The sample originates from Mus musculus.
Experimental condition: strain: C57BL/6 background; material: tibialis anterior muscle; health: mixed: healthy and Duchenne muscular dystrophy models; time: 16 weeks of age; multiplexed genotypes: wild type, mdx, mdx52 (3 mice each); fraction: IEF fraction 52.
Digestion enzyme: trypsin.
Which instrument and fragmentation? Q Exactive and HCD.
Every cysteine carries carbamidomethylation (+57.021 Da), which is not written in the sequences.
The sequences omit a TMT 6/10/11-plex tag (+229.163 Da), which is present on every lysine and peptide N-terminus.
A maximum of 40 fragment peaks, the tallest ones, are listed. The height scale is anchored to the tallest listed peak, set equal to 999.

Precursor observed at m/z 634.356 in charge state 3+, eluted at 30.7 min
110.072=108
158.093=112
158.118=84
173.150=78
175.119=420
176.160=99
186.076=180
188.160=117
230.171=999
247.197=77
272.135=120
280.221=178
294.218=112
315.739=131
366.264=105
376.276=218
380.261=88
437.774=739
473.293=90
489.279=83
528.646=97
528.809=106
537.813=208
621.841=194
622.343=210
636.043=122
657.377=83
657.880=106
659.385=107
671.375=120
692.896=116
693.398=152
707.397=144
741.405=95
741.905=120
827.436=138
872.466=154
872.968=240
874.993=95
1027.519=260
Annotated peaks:
175.119	y1
489.279	y4
659.385	y6
827.436	y8
1027.519	y10
294.218	b1++
380.261	b3++
437.774	b4++
473.293	b5++
537.813	b6++
621.841	b8++
671.375	b9++
158.093	y1-NH3
272.135	y2-NH3
528.809	b6-H2O++
741.405	b11-H2O++
230.171	whole tag
622.343	b8++ isotope
741.905	b11-H2O++ isotope
Assignment: KATDAEAD(-18.01)VASLNR 85%
Formula: C75[13C]8H139N21[15N]2O27
Monoisotopic mass: 1900.0420 Da
Share of listed intensity explained: 62%
Cleavages seen: 9 of 13
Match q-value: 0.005
Neutral mass: 1900.046 Da